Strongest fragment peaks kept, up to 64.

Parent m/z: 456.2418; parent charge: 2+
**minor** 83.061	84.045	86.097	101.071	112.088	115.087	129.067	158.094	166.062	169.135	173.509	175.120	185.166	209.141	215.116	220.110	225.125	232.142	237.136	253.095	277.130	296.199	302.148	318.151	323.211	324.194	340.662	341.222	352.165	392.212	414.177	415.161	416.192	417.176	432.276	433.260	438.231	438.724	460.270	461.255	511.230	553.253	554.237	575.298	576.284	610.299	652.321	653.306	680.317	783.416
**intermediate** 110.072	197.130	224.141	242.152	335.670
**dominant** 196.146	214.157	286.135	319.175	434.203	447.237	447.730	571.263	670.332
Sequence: QIVHDSGR
Confidence: high
Other possibilities: -
Modifications: none
Precursor mass error: +7.6 ppm
Share of listed intensity explained: 85%
Bonds covered: 7 of 7
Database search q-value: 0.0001
Organism: Saccharomyces cerevisiae
Order not shown by the fragments: none
Explained peaks:
* 286.135 = y5(2+)
* 670.332 = y6
* 571.263 = y5
* 447.730 = precursor-NH3(2+)
* 319.175 = y3
* 434.203 = y4
* 214.157 = a2
* 447.237 = precursor-H2O(2+)
* 110.072 = H immonium
* 224.141 = b2-H2O
* 335.670 = y6(2+)
* 242.152 = b2
* 323.211 = b3-H2O
* 175.120 = y1
* 253.095 = internal-HD
* 237.136 = internal-VH
* 84.045 = Q-NH3 immonium
* 86.097 = L/I immonium
* 101.071 = a1
* 461.255 = b4-NH3
* 209.141 = internal-VH-CO
* 783.416 = y7
* 554.237 = y5-NH3
* 575.298 = b5-H2O
* 352.165 = internal-VHD
* 576.284 = b5-NH3
* 158.094 = y1-NH3
* 225.125 = b2-NH3
* 232.142 = y2
* 392.212 = y7(2+)
* 653.306 = y6-NH3
* 417.176 = y4-NH3
* 341.222 = b3
* 112.088 = R-NH3 immonium
* 215.116 = y2-NH3
* 553.253 = y5-H2O
* 460.270 = b4-H2O
* 302.148 = y3-NH3
* 416.192 = y4-H2O
* 277.130 = y5-H2O(2+)
* 652.321 = y6-H2O
* 324.194 = b3-NH3

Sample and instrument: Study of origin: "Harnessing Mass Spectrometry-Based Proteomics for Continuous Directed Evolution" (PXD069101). The sample under study is from Saccharomyces cerevisiae. The digesting enzyme was trypsin. Fragmentation technique: HCD.